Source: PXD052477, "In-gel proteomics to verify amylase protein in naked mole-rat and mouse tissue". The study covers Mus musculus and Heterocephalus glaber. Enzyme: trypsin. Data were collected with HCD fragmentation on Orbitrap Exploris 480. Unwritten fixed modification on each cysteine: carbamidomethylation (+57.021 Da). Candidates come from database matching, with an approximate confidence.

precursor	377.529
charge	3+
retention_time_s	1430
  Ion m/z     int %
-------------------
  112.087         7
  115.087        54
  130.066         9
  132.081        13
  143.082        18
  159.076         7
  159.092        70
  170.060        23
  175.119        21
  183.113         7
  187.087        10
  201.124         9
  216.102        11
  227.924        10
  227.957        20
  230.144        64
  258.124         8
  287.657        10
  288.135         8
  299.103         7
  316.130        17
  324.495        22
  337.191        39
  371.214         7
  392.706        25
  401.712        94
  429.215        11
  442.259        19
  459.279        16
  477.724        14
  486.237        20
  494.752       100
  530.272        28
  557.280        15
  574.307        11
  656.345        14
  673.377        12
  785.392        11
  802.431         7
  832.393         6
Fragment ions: 175.119: y1, 459.279: y4, 230.144: y4++, 574.307: y5, 287.657: y5++, 673.377: y6, 337.191: y6++, 401.712: y7++, 494.752: y8++, 530.272: y9++, 143.082: b2, 557.280: b5, 371.214: y3-NH3, 442.259: y4-NH3, 656.345: y6-NH3, 785.392: y7-NH3, 392.706: y7-H2O++, 486.237: y8-NH3++, 115.087: a2, 258.124: internal AW, 288.135: internal WE-CO, 316.130: internal WE, 112.087: immonium R-NH3, 159.092: immonium W
Putative peptide: AAWEVDAGRR, 99%
Modifications: none
Chemical formula: C48H75N17O15
Calculated monoisotopic mass: 1129.5629 Da
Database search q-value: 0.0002
Measured neutral mass: 1129.565 Da
Order not shown by the fragments: A7-R9